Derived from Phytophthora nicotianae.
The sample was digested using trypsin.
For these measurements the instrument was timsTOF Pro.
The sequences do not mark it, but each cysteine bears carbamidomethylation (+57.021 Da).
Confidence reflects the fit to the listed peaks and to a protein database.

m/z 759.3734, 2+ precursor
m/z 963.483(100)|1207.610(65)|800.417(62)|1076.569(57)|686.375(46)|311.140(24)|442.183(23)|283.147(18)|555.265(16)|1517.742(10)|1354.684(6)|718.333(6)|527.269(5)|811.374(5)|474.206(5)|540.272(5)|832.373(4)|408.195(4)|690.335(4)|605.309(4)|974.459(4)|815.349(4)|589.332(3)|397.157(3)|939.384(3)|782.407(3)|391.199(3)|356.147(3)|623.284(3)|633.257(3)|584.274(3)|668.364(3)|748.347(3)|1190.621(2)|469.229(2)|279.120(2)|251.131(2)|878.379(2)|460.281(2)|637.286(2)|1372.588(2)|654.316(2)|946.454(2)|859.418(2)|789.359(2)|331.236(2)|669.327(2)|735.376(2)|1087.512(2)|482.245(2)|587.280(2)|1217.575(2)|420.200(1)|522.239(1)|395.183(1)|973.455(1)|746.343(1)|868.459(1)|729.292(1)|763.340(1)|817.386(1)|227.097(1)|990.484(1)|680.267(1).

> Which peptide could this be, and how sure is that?
  YFMLYNPEELAK (0.99)

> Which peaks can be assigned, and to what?
279.120 -> int FM | 283.147 -> a2 | 311.140 -> b2 | 331.236 -> y3 | 356.147 -> int PEE | 391.199 -> int LYN | 408.195 -> int MLY | 442.183 -> b3 | 460.281 -> y4 | 469.229 -> int PEEL | 482.245 -> y8++ | 522.239 -> int MLYN | 527.269 -> a4 | 540.272 -> int PEELA | 555.265 -> b4 | 668.364 -> y6-H2O | 669.327 -> y11-NH3++ | 686.375 -> y6 | 690.335 -> a5 | 718.333 -> b5 | 782.407 -> y7-H2O | 800.417 -> y7 | 815.349 -> b6-NH3 | 832.373 -> b6 | 946.454 -> y8-NH3 | 963.483 -> y8 | 1076.569 -> y9 | 1207.610 -> y10 | 1354.684 -> y11 | 1517.742 -> p

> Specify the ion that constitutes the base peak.
The annotation at m/z 963.483 is y8, which stands for the last 8 residues (YNPEELAK), charge 1+.

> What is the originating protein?
Cytochrome c oxidase subunit 5B (AM587_10000593, W2K8H5), residues 112 to 123.

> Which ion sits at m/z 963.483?
At m/z 963.483 the ion is y8, which denotes the last 8 residues (YNPEELAK), charge 1+.